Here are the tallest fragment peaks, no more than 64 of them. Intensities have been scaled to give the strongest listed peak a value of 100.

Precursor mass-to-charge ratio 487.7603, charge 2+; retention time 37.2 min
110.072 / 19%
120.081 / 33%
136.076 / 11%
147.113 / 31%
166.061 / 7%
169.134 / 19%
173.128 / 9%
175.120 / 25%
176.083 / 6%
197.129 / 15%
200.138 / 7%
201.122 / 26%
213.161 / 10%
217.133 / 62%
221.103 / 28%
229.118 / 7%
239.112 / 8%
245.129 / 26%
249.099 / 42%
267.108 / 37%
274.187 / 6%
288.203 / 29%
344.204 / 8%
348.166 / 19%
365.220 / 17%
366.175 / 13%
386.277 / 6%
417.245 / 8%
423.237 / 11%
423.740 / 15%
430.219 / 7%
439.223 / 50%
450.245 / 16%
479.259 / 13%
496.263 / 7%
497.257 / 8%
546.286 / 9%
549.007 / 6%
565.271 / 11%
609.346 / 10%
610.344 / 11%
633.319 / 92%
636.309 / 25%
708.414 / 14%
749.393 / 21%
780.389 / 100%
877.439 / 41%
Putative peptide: EHVLMFAK
Est. probability: 0.99
Close rivals: none
Modifications: none; Elemental formula: C45H71N11O11S; Calculated mass: 973.5055 Da; Error: +0.5 ppm; Backbone bonds with an ion: 6 of 7; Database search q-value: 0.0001; Species: Homo sapiens
Identified fragments: 147.113 y1; 365.220 y3; 496.263 y4; 609.346 y5; 708.414 y6; 423.237 y7++; 267.108 b2; 366.175 b3; 479.259 b4; 200.138 y2-H2O; 201.122 y2-NH3; 249.099 b2-H2O; 348.166 b3-H2O; 239.112 a2; 110.072 imm. H; 120.081 imm. F

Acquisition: The sample was sourced from Homo sapiens. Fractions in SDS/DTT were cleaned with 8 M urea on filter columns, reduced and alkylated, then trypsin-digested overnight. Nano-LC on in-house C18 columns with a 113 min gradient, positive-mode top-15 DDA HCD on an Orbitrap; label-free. Experimental condition: strain: ARPE-19; material: late endosomes; genotype: wild type. Digest: trypsin. The data come from Q Exactive HF.